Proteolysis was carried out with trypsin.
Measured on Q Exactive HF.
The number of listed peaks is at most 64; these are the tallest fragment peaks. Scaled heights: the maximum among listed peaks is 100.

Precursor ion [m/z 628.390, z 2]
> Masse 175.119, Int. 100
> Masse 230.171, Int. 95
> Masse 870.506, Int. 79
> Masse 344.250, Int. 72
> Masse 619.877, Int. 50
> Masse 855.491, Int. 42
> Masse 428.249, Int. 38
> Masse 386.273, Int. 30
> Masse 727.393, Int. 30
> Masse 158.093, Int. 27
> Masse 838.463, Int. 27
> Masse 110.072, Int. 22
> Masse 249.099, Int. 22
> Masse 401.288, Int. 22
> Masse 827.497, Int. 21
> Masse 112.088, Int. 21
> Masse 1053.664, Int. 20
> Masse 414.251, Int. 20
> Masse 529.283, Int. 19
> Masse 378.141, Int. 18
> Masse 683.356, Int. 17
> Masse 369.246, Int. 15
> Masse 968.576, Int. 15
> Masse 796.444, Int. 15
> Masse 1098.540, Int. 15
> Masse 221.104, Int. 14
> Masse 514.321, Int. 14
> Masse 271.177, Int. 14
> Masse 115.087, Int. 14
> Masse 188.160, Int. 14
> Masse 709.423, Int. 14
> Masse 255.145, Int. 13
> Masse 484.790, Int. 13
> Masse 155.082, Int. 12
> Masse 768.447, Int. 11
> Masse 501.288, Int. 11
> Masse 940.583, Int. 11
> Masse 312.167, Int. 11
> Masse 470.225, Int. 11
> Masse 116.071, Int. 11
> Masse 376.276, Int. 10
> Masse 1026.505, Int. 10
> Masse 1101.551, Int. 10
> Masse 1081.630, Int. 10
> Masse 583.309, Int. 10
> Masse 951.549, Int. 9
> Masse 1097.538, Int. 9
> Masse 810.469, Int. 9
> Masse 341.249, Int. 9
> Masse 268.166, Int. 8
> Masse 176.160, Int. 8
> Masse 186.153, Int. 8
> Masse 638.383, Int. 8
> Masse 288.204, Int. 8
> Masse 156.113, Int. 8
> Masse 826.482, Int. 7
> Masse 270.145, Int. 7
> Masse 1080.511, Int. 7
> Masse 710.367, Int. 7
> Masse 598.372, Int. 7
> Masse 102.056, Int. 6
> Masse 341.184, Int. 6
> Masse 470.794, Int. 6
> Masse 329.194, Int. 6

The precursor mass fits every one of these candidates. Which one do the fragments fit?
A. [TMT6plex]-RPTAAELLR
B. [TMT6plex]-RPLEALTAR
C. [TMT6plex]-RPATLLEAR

A = [TMT6plex]-RPTAAELLR. Count of matched b and y ions: 9 for A, 3 for B and 3 for C.

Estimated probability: 98%
Fragment annotation: imm(E) at 102.056; imm(R-NH3) at 112.088; y1-NH3 at 158.093; y1 at 175.119; tag ion at 230.171; internal-PTA at 270.145; y2-NH3 at 271.177; y2 at 288.204; internal-PTAA at 341.184; b1 at 386.273; y3 at 401.288; b6++ at 428.249; internal-PTAAE at 470.225; b7++ at 484.790; internal-PTAAEL at 583.309; parent-NH3++ at 619.877; b4-NH3 at 638.383; b5-NH3 at 709.423; a6 at 827.497; b6-NH3 at 838.463; b6 at 855.491; y8 at 870.506; a7 at 940.583; b7-NH3 at 951.549; b7 at 968.576